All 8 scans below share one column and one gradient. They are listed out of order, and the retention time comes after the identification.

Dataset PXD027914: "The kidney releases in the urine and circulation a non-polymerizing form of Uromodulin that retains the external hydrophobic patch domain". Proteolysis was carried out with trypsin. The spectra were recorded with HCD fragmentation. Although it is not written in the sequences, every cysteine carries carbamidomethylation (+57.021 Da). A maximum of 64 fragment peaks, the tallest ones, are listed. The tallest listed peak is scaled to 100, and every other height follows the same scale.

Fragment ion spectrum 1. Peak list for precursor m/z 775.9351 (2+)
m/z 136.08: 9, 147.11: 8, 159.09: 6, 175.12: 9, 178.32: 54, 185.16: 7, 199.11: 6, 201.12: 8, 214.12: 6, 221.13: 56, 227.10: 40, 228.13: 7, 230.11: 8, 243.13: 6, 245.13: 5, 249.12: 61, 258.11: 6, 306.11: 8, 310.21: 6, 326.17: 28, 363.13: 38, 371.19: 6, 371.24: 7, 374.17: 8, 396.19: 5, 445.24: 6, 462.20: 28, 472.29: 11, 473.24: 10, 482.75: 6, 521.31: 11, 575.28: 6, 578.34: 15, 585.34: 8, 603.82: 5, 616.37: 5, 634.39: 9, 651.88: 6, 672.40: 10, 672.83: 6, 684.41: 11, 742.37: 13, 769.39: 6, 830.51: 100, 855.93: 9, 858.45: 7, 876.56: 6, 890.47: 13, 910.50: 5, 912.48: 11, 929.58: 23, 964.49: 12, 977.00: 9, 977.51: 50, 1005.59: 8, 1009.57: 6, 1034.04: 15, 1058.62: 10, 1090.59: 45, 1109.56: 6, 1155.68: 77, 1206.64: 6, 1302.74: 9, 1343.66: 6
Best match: TFFPEVPVIFQVK
Probability: 99%
Ions assigned:
m/z 136.08: 9 [n/a], 147.11: 8 [y_1], 159.09: 6 [n/a], 175.12: 9 [n/a], 178.32: 54 [n/a], 185.16: 7 [n/a], 199.11: 6 [n/a], 201.12: 8 [n/a], 214.12: 6 [n/a], 221.13: 56 [a_2], 227.10: 40 [n/a], 228.13: 7 [n/a], 230.11: 8 [n/a], 243.13: 6 [n/a], 245.13: 5 [n/a], 249.12: 61 [b_2], 258.11: 6 [n/a], 306.11: 8 [n/a], 310.21: 6 [internal PVI], 326.17: 28 [internal PEV], 363.13: 38 [n/a], 371.19: 6 [n/a], 371.24: 7 [n/a], 374.17: 8 [internal FPE], 396.19: 5 [b_3], 445.24: 6 [n/a], 462.20: 28 [n/a], 472.29: 11 [n/a], 473.24: 10 [internal FPEV], 482.75: 6 [n/a], 521.31: 11 [y_4], 575.28: 6 [n/a], 578.34: 15 [y_10++], 585.34: 8 [internal PVIFQ], 603.82: 5 [n/a], 616.37: 5 [n/a], 634.39: 9 [y_5], 651.88: 6 [y_11++], 672.40: 10 [n/a], 672.83: 6 [n/a], 684.41: 11 [internal PVIFQV], 742.37: 13 [n/a], 769.39: 6 [n/a], 830.51: 100 [y_7], 855.93: 9 [n/a], 858.45: 7 [n/a], 876.56: 6 [n/a], 890.47: 13 [n/a], 910.50: 5 [n/a], 912.48: 11 [n/a], 929.58: 23 [y_8], 964.49: 12 [n/a], 977.00: 9 [n/a], 977.51: 50 [n/a], 1005.59: 8 [n/a], 1009.57: 6 [n/a], 1034.04: 15 [n/a], 1058.62: 10 [y_9], 1090.59: 45 [n/a], 1109.56: 6 [n/a], 1155.68: 77 [y_10], 1206.64: 6 [n/a], 1302.74: 9 [y_11], 1343.66: 6 [n/a]
Retention time: 153.2 min

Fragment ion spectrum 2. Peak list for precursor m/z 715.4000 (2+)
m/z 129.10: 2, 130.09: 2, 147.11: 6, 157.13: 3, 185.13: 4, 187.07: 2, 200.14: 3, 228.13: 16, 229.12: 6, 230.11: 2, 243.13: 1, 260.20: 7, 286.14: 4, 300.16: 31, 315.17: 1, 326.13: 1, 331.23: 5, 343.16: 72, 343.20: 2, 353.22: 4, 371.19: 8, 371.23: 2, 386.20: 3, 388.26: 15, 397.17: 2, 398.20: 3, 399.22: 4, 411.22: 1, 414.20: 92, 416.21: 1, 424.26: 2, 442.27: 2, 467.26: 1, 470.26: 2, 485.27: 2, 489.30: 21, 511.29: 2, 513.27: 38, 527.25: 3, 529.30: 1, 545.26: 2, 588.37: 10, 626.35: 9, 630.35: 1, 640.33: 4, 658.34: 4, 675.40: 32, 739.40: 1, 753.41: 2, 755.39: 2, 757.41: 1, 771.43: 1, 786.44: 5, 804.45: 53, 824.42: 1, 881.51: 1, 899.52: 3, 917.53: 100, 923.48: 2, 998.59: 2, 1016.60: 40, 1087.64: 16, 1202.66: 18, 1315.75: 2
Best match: (+43.01)-ALDAVIESVTGALK
Probability: 90%
Ions assigned:
m/z 129.10: 2 [y_1-H2O], 130.09: 2 [y_1-NH3], 147.11: 6 [y_1], 157.13: 3 [internal AL-CO], 185.13: 4 [internal AL], 187.07: 2 [internal DA], 200.14: 3 [a_2], 228.13: 16 [b_2], 229.12: 6 [internal LD], 230.11: 2 [internal TGA], 243.13: 1 [internal IE], 260.20: 7 [y_2], 286.14: 4 [internal DAV], 300.16: 31 [internal LDA], 315.17: 1 [a_3], 326.13: 1 [n/a], 331.23: 5 [y_3], 343.16: 72 [b_3], 343.20: 2 [internal TGAL], 353.22: 4 [n/a], 371.19: 8 [n/a], 371.23: 2 [y_4-NH3], 386.20: 3 [a_4], 388.26: 15 [y_4], 397.17: 2 [n/a], 398.20: 3 [n/a], 399.22: 4 [internal LDAV], 411.22: 1 [n/a], 414.20: 92 [b_4], 416.21: 1 [n/a], 424.26: 2 [n/a], 442.27: 2 [n/a], 467.26: 1 [n/a], 470.26: 2 [n/a], 485.27: 2 [a_5], 489.30: 21 [y_5], 511.29: 2 [n/a], 513.27: 38 [b_5], 527.25: 3 [n/a], 529.30: 1 [n/a], 545.26: 2 [n/a], 588.37: 10 [y_6], 626.35: 9 [b_6], 630.35: 1 [n/a], 640.33: 4 [n/a], 658.34: 4 [n/a], 675.40: 32 [y_7], 739.40: 1 [n/a], 753.41: 2 [n/a], 755.39: 2 [b_7], 757.41: 1 [n/a], 771.43: 1 [n/a], 786.44: 5 [y_8-H2O], 804.45: 53 [y_8], 824.42: 1 [b_8-H2O], 881.51: 1 [n/a], 899.52: 3 [y_9-H2O], 917.53: 100 [y_9], 923.48: 2 [b_9-H2O], 998.59: 2 [y_10-H2O], 1016.60: 40 [y_10], 1087.64: 16 [y_11], 1202.66: 18 [y_12], 1315.75: 2 [y_13]
Retention time: 168.1 min

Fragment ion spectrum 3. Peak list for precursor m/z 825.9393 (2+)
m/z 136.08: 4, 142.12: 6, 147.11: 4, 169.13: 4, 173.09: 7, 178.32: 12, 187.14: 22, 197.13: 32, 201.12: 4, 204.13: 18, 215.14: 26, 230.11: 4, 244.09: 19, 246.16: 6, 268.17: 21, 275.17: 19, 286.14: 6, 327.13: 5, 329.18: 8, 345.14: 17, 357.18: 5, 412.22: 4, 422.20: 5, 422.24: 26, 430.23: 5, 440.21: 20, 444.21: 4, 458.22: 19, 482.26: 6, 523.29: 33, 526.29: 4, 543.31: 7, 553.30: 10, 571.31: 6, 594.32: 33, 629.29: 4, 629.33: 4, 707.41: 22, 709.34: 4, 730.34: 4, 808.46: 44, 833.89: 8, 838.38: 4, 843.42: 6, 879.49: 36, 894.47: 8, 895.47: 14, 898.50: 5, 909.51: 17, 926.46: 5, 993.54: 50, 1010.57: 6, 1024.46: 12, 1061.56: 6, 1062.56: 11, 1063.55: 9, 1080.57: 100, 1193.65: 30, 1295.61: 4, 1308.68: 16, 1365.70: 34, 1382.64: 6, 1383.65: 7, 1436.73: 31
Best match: LTAGDLSNATLATFAGK
Probability: 99%
Ions assigned:
m/z 136.08: 4 [n/a], 142.12: 6 [n/a], 147.11: 4 [y_1], 169.13: 4 [n/a], 173.09: 7 [internal TA], 178.32: 12 [n/a], 187.14: 22 [a_2], 197.13: 32 [b_2-H2O], 201.12: 4 [internal LS], 204.13: 18 [y_2], 215.14: 26 [b_2], 230.11: 4 [internal TAG], 244.09: 19 [internal AGD], 246.16: 6 [n/a], 268.17: 21 [b_3-H2O], 275.17: 19 [y_3], 286.14: 6 [internal GDL], 327.13: 5 [n/a], 329.18: 8 [n/a], 345.14: 17 [internal TAGD], 357.18: 5 [internal AGDL], 412.22: 4 [n/a], 422.20: 5 [n/a], 422.24: 26 [y_4], 430.23: 5 [a_5], 440.21: 20 [b_5-H2O], 444.21: 4 [n/a], 458.22: 19 [b_5], 482.26: 6 [n/a], 523.29: 33 [y_5], 526.29: 4 [n/a], 543.31: 7 [a_6], 553.30: 10 [b_6-H2O], 571.31: 6 [b_6], 594.32: 33 [y_6], 629.29: 4 [n/a], 629.33: 4 [n/a], 707.41: 22 [y_7], 709.34: 4 [n/a], 730.34: 4 [n/a], 808.46: 44 [y_8], 833.89: 8 [n/a], 838.38: 4 [n/a], 843.42: 6 [b_9], 879.49: 36 [y_9], 894.47: 8 [n/a], 895.47: 14 [n/a], 898.50: 5 [n/a], 909.51: 17 [n/a], 926.46: 5 [b_10-H2O], 993.54: 50 [y_10], 1010.57: 6 [n/a], 1024.46: 12 [n/a], 1061.56: 6 [n/a], 1062.56: 11 [y_11-H2O], 1063.55: 9 [y_11-NH3], 1080.57: 100 [y_11], 1193.65: 30 [y_12], 1295.61: 4 [n/a], 1308.68: 16 [y_13], 1365.70: 34 [y_14], 1382.64: 6 [n/a], 1383.65: 7 [n/a], 1436.73: 31 [y_15]
Retention time: 111.3 min

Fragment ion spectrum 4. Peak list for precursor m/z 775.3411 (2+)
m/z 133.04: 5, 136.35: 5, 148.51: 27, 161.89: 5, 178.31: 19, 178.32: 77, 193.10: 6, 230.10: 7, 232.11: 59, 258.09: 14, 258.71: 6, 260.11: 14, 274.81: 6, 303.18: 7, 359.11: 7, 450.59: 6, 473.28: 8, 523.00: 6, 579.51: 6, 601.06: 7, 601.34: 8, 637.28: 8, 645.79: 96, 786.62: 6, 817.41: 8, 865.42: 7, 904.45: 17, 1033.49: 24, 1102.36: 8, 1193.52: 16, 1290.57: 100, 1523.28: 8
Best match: CVPCESSQ(+0.98)QAVQR
Probability: 90%
Other possibilities: CVPCESSQQ(+0.98)AVQR [5%]
These differ only in where the modification sits.
Ions assigned (first sequence):
m/z 133.04: 5 [a_1], 136.35: 5 [n/a], 148.51: 27 [n/a], 161.89: 5 [n/a], 178.31: 19 [n/a], 178.32: 77 [n/a], 193.10: 6 [n/a], 230.10: 7 [internal PC-CO], 232.11: 59 [a_2], 258.09: 14 [internal PC], 258.71: 6 [n/a], 260.11: 14 [b_2], 274.81: 6 [n/a], 303.18: 7 [y_2], 359.11: 7 [n/a], 450.59: 6 [n/a], 473.28: 8 [y_4], 523.00: 6 [n/a], 579.51: 6 [n/a], 601.06: 7 [n/a], 601.34: 8 [y_5], 637.28: 8 [y_11-NH3++], 645.79: 96 [y_11++], 786.62: 6 [n/a], 817.41: 8 [y_7], 865.42: 7 [n/a], 904.45: 17 [y_8], 1033.49: 24 [y_9], 1102.36: 8 [n/a], 1193.52: 16 [y_10], 1290.57: 100 [y_11], 1523.28: 8 [n/a]
Retention time: 22.9 min

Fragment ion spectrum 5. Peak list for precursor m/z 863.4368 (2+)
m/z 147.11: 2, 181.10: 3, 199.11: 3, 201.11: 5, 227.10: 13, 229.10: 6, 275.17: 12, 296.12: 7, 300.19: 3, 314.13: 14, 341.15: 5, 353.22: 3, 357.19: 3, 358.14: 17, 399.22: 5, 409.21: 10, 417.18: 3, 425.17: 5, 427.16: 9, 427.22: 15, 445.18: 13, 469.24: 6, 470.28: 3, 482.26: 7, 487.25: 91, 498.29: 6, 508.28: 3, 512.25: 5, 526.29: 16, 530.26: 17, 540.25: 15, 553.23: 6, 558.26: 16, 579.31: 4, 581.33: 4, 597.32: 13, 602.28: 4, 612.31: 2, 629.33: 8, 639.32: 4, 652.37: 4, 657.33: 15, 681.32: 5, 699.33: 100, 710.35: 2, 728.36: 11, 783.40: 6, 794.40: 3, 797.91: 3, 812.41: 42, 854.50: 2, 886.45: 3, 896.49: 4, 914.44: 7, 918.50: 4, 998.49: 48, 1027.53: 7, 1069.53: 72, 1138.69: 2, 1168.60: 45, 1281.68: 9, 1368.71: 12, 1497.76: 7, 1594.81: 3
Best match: MPESLVAWLPDPDGAK
Probability: 90%
Ions assigned:
m/z 147.11: 2 [y_1], 181.10: 3 [n/a], 199.11: 3 [internal PE-CO], 201.11: 5 [a_2], 227.10: 13 [internal PE], 229.10: 6 [b_2], 275.17: 12 [y_3], 296.12: 7 [internal PES-H2O], 300.19: 3 [internal SLV], 314.13: 14 [internal PES], 341.15: 5 [internal PDGA], 353.22: 3 [n/a], 357.19: 3 [internal VAW], 358.14: 17 [b_3], 399.22: 5 [n/a], 409.21: 10 [n/a], 417.18: 3 [a_4], 425.17: 5 [internal PDPD], 427.16: 9 [b_4-H2O], 427.22: 15 [internal PESL], 445.18: 13 [b_4], 469.24: 6 [y_5-H2O], 470.28: 3 [internal LVAW], 482.26: 7 [n/a], 487.25: 91 [y_5], 498.29: 6 [n/a], 508.28: 3 [n/a], 512.25: 5 [internal WLPD], 526.29: 16 [internal PESLV], 530.26: 17 [a_5], 540.25: 15 [b_5-H2O], 553.23: 6 [internal PDPDGA], 558.26: 16 [b_5], 579.31: 4 [n/a], 581.33: 4 [n/a], 597.32: 13 [internal PESLVA], 602.28: 4 [y_6], 612.31: 2 [n/a], 629.33: 8 [a_6], 639.32: 4 [b_6-H2O], 652.37: 4 [n/a], 657.33: 15 [b_6], 681.32: 5 [y_7-H2O], 699.33: 100 [y_7], 710.35: 2 [b_7-H2O], 728.36: 11 [b_7], 783.40: 6 [n/a], 794.40: 3 [y_8-H2O], 797.91: 3 [y_15++], 812.41: 42 [y_8], 854.50: 2 [n/a], 886.45: 3 [a_8], 896.49: 4 [n/a], 914.44: 7 [b_8], 918.50: 4 [n/a], 998.49: 48 [y_9], 1027.53: 7 [b_9], 1069.53: 72 [y_10], 1138.69: 2 [n/a], 1168.60: 45 [y_11], 1281.68: 9 [y_12], 1368.71: 12 [y_13], 1497.76: 7 [y_14], 1594.81: 3 [y_15]
Retention time: 135.4 min

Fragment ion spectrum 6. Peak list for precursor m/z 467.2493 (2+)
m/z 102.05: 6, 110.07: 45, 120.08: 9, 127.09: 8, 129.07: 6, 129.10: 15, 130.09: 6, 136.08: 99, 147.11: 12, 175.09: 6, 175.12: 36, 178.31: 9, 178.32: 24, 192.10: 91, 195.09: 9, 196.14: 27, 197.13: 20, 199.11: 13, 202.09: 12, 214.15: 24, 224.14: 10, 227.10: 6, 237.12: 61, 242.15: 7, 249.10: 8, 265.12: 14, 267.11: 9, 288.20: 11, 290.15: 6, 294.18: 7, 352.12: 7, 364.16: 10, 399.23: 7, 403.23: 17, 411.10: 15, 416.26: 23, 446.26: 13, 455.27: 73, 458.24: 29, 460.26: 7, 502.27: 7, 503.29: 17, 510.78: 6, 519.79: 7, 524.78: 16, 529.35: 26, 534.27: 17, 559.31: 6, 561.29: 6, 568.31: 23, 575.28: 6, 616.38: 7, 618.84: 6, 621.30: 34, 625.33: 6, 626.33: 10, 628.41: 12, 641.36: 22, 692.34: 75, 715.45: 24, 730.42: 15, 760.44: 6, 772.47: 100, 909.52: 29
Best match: QIASMLDR
Probability: 90%
Ions assigned:
m/z 102.05: 6 [n/a], 110.07: 45 [n/a], 120.08: 9 [n/a], 127.09: 8 [n/a], 129.07: 6 [n/a], 129.10: 15 [n/a], 130.09: 6 [n/a], 136.08: 99 [n/a], 147.11: 12 [n/a], 175.09: 6 [n/a], 175.12: 36 [y_1], 178.31: 9 [n/a], 178.32: 24 [n/a], 192.10: 91 [n/a], 195.09: 9 [n/a], 196.14: 27 [n/a], 197.13: 20 [n/a], 199.11: 13 [n/a], 202.09: 12 [n/a], 214.15: 24 [a_2], 224.14: 10 [b_2-H2O], 227.10: 6 [n/a], 237.12: 61 [n/a], 242.15: 7 [b_2], 249.10: 8 [n/a], 265.12: 14 [n/a], 267.11: 9 [n/a], 288.20: 11 [n/a], 290.15: 6 [y_2], 294.18: 7 [n/a], 352.12: 7 [n/a], 364.16: 10 [n/a], 399.23: 7 [n/a], 403.23: 17 [y_3], 411.10: 15 [n/a], 416.26: 23 [n/a], 446.26: 13 [n/a], 455.27: 73 [n/a], 458.24: 29 [p-H2O++], 460.26: 7 [n/a], 502.27: 7 [n/a], 503.29: 17 [n/a], 510.78: 6 [n/a], 519.79: 7 [n/a], 524.78: 16 [n/a], 529.35: 26 [n/a], 534.27: 17 [y_4], 559.31: 6 [n/a], 561.29: 6 [n/a], 568.31: 23 [n/a], 575.28: 6 [n/a], 616.38: 7 [n/a], 618.84: 6 [n/a], 621.30: 34 [y_5], 625.33: 6 [n/a], 626.33: 10 [b_6-H2O], 628.41: 12 [n/a], 641.36: 22 [n/a], 692.34: 75 [y_6], 715.45: 24 [n/a], 730.42: 15 [n/a], 760.44: 6 [n/a], 772.47: 100 [n/a], 909.52: 29 [n/a]
Retention time: 40.5 min

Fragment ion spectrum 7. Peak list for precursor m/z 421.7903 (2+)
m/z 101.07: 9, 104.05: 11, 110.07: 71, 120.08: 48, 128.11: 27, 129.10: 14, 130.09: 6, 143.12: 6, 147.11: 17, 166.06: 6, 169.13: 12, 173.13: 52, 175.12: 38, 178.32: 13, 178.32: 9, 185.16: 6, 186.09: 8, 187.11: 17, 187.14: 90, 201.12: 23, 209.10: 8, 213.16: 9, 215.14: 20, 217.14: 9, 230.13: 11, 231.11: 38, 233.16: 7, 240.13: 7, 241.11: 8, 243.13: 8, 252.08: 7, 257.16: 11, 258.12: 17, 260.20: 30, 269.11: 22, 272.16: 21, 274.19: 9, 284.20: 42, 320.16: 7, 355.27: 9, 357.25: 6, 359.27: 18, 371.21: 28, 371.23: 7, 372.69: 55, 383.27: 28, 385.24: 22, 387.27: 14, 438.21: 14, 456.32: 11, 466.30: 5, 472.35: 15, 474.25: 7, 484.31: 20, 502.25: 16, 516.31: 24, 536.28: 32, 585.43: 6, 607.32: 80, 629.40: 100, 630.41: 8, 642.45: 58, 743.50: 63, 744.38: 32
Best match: VTGLLVLK
Probability: 99%
Ions assigned:
m/z 101.07: 9 [n/a], 104.05: 11 [n/a], 110.07: 71 [n/a], 120.08: 48 [n/a], 128.11: 27 [n/a], 129.10: 14 [y_1-H2O], 130.09: 6 [y_1-NH3], 143.12: 6 [n/a], 147.11: 17 [y_1], 166.06: 6 [n/a], 169.13: 12 [n/a], 173.13: 52 [a_2], 175.12: 38 [n/a], 178.32: 13 [n/a], 178.32: 9 [n/a], 185.16: 6 [n/a], 186.09: 8 [n/a], 187.11: 17 [n/a], 187.14: 90 [n/a], 201.12: 23 [b_2], 209.10: 8 [n/a], 213.16: 9 [n/a], 215.14: 20 [n/a], 217.14: 9 [n/a], 230.13: 11 [n/a], 231.11: 38 [n/a], 233.16: 7 [n/a], 240.13: 7 [b_3-H2O], 241.11: 8 [n/a], 243.13: 8 [n/a], 252.08: 7 [n/a], 257.16: 11 [n/a], 258.12: 17 [n/a], 260.20: 30 [y_2], 269.11: 22 [n/a], 272.16: 21 [internal TGL], 274.19: 9 [n/a], 284.20: 42 [internal GLL], 320.16: 7 [n/a], 355.27: 9 [n/a], 357.25: 6 [n/a], 359.27: 18 [y_3], 371.21: 28 [n/a], 371.23: 7 [b_4], 372.69: 55 [n/a], 383.27: 28 [internal GLLV], 385.24: 22 [internal TGLL], 387.27: 14 [n/a], 438.21: 14 [n/a], 456.32: 11 [a_5], 466.30: 5 [b_5-H2O], 472.35: 15 [y_4], 474.25: 7 [n/a], 484.31: 20 [b_5], 502.25: 16 [n/a], 516.31: 24 [n/a], 536.28: 32 [n/a], 585.43: 6 [y_5], 607.32: 80 [n/a], 629.40: 100 [n/a], 630.41: 8 [n/a], 642.45: 58 [y_6], 743.50: 63 [y_7], 744.38: 32 [n/a]
Retention time: 62.3 min

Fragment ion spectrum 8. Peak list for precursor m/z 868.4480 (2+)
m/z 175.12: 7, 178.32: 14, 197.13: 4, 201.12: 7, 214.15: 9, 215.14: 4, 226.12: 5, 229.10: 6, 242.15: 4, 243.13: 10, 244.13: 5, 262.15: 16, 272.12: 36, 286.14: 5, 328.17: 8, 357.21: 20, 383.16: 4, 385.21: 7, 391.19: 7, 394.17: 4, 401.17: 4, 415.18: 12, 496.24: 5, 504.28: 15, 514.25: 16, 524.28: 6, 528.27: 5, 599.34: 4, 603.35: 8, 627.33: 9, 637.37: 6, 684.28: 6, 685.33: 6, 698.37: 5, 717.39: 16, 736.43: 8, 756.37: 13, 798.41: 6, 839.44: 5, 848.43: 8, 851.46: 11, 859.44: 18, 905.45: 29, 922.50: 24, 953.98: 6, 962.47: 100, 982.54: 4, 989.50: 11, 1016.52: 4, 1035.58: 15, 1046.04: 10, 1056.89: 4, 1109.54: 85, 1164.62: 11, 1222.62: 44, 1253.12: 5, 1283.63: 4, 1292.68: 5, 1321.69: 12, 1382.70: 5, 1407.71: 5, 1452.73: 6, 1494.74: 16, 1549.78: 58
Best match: QLSDQEIADVLSYVR
Probability: 99%
Ions assigned:
m/z 175.12: 7 [y_1], 178.32: 14 [n/a], 197.13: 4 [n/a], 201.12: 7 [n/a], 214.15: 9 [a_2], 215.14: 4 [n/a], 226.12: 5 [n/a], 229.10: 6 [n/a], 242.15: 4 [b_2], 243.13: 10 [n/a], 244.13: 5 [n/a], 262.15: 16 [n/a], 272.12: 36 [n/a], 286.14: 5 [n/a], 328.17: 8 [n/a], 357.21: 20 [n/a], 383.16: 4 [n/a], 385.21: 7 [n/a], 391.19: 7 [n/a], 394.17: 4 [n/a], 401.17: 4 [n/a], 415.18: 12 [n/a], 496.24: 5 [n/a], 504.28: 15 [n/a], 514.25: 16 [n/a], 524.28: 6 [y_4], 528.27: 5 [n/a], 599.34: 4 [n/a], 603.35: 8 [n/a], 627.33: 9 [n/a], 637.37: 6 [y_5], 684.28: 6 [b_6-NH3], 685.33: 6 [n/a], 698.37: 5 [n/a], 717.39: 16 [n/a], 736.43: 8 [y_6], 756.37: 13 [n/a], 798.41: 6 [n/a], 839.44: 5 [n/a], 848.43: 8 [n/a], 851.46: 11 [y_7], 859.44: 18 [p-H2O++], 905.45: 29 [n/a], 922.50: 24 [y_8], 953.98: 6 [n/a], 962.47: 100 [n/a], 982.54: 4 [n/a], 989.50: 11 [n/a], 1016.52: 4 [n/a], 1035.58: 15 [y_9], 1046.04: 10 [n/a], 1056.89: 4 [n/a], 1109.54: 85 [n/a], 1164.62: 11 [y_10], 1222.62: 44 [n/a], 1253.12: 5 [n/a], 1283.63: 4 [n/a], 1292.68: 5 [y_11], 1321.69: 12 [n/a], 1382.70: 5 [n/a], 1407.71: 5 [y_12], 1452.73: 6 [n/a], 1494.74: 16 [y_13], 1549.78: 58 [n/a]
Retention time: 141.0 min